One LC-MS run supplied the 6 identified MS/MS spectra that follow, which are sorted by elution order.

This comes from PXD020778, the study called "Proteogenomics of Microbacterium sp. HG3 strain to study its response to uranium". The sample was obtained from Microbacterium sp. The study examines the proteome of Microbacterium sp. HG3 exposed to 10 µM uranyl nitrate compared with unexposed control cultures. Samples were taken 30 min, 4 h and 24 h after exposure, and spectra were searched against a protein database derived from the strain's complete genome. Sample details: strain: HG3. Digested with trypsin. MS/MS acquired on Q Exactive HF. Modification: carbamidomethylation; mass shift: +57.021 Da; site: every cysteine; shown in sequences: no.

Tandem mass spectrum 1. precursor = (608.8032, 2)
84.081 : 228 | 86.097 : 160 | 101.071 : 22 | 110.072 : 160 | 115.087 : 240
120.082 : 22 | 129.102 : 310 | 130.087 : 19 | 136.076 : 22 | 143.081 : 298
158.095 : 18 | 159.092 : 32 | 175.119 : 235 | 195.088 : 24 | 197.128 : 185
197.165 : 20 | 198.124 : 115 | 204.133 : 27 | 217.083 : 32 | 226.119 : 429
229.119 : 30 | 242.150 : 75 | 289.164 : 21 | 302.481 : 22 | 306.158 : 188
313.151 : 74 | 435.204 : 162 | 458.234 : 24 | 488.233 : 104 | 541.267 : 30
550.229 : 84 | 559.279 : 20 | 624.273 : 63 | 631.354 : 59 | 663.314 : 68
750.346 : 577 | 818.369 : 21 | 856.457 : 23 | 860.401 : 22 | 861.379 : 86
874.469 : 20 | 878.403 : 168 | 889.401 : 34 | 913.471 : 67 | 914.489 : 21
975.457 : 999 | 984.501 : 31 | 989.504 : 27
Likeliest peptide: AAVPQSIDEMR (0.99)
Modifications: none; Formula: C50H85N15O18S; Mass error: +0.1 ppm; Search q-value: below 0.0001
Ions assigned: 175.119 (y1), 306.158 (y2), 435.204 (y3), 550.229 (y4), 663.314 (y5), 750.346 (y6), 878.403 (y7), 975.457 (y8), 488.233 (y8²⁺), 143.081 (b2), 242.150 (b3), 158.095 (y1-NH3), 860.401 (y7-H2O), 861.379 (y7-NH3), 115.087 (a2), 197.128 (VP internal), 198.124 (PQ-CO internal), 226.119 (PQ internal), 229.119 (ID internal), 313.151 (PQS internal), 86.097 (imm. L/I), 101.071 (imm. Q)

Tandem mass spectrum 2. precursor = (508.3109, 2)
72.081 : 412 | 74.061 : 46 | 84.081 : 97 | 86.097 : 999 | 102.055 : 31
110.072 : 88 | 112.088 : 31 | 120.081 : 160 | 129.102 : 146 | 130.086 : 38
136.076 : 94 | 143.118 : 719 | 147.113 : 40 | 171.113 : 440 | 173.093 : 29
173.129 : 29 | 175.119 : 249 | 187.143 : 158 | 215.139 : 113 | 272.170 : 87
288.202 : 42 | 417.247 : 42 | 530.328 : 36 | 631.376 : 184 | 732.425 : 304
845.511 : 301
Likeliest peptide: AVLTTLLER (0.99)
Modifications: none; Formula: C45H82N12O14; Mass error: -0.1 ppm; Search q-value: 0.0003
Ions assigned: 175.119 (y1), 417.247 (y3), 530.328 (y4), 631.376 (y5), 732.425 (y6), 845.511 (y7), 171.113 (b2), 143.118 (a2), 187.143 (LT-CO internal), 215.139 (LT internal), 72.081 (imm. V), 74.061 (imm. T), 86.097 (imm. L/I), 102.055 (imm. E), 112.088 (imm. R-NH3)

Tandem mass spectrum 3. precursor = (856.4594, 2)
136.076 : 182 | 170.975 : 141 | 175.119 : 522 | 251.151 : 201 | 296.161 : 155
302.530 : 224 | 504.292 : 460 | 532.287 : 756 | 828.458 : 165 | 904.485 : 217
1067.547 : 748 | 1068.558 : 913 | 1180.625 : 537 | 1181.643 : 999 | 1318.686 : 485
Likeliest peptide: (-17.03)-QAIVHLYNSTSVLQR (0.90)
Modifications: cyclisation to pyroglutamate on the N-terminus; Formula: C76H122N22O23; Mass error: -0.6 ppm; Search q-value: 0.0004
Ions assigned: 175.119 (y1), 904.485 (y8), 1067.547 (y9), 1180.625 (y10), 296.161 (b3), 532.287 (b5), 504.292 (a5), 251.151 (HL internal), 136.076 (imm. Y), 1068.558 (y9 isotope)

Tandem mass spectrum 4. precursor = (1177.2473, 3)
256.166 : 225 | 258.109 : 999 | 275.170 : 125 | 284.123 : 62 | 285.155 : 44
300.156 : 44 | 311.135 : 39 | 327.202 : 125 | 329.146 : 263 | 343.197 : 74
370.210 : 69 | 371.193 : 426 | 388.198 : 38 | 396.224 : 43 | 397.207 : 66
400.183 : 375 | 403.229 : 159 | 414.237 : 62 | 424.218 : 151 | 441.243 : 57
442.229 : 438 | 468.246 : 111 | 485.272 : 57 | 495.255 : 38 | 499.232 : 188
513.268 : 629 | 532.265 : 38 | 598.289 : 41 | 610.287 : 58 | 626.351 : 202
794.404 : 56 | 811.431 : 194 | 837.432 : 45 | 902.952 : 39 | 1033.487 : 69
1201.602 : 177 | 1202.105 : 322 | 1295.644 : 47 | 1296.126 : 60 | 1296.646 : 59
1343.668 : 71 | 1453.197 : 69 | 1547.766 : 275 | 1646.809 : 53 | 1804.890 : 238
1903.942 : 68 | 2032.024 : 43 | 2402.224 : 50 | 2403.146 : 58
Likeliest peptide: DAAIAALNAEGMPSWQVGTVGFGPRPAGEFEQGAK (0.99)
Modifications: none; Formula: C156H237N43O49S; Mass error: +3.0 ppm; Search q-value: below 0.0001
Ions assigned: 275.170 (y3), 403.229 (y4), 532.265 (y5), 1033.487 (y10), 1343.668 (y13), 1547.766 (y15), 1646.809 (y16), 1804.890 (y18), 902.952 (y18²⁺), 1903.942 (y19), 2032.024 (y20), 2402.224 (y23), 1201.602 (y23²⁺), 1295.644 (y25²⁺), 258.109 (b3), 371.193 (b4), 442.229 (b5), 513.268 (b6), 626.351 (b7), 811.431 (b9), 424.218 (b5-H2O), 495.255 (b6-H2O), 794.404 (b9-NH3), 343.197 (a4), 414.237 (a5), 485.272 (a6), 256.166 (AAI internal), 285.155 (QVG internal), 327.202 (AAIA internal), 370.210 (AALN internal), 499.232 (PSWQ internal), 1202.105 (y23²⁺ isotope)

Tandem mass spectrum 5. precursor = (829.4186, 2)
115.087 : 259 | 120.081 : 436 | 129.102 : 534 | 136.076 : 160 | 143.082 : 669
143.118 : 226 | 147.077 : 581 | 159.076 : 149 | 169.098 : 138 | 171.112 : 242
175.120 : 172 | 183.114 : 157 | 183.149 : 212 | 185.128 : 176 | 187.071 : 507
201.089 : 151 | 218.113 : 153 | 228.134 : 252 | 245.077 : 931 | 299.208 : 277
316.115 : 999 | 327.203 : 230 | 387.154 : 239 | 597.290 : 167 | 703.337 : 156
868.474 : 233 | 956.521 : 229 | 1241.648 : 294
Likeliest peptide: GLGVLDEALSVADEAAAG (0.90)
Modifications: none; Formula: C70H116N18O28; Mass error: +1.2 ppm; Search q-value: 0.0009
Ions assigned: 147.077 (y2), 218.113 (y3), 171.112 (b2), 228.134 (b3), 327.203 (b4), 868.474 (b9), 143.118 (a2), 299.208 (a4), 316.115 (DEA internal)

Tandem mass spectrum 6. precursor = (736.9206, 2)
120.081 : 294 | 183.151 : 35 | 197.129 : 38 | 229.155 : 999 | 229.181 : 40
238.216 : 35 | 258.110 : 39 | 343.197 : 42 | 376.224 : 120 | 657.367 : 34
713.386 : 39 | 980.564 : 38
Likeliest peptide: AEGIAVTAIATVFPL (0.90)
Modifications: none; Formula: C69H113N15O20; Mass error: -1.3 ppm; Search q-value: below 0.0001
Ions assigned: 229.155 (y2), 376.224 (y3), 258.110 (b3), 713.386 (b8), 343.197 (AVTA internal), 120.081 (imm. F)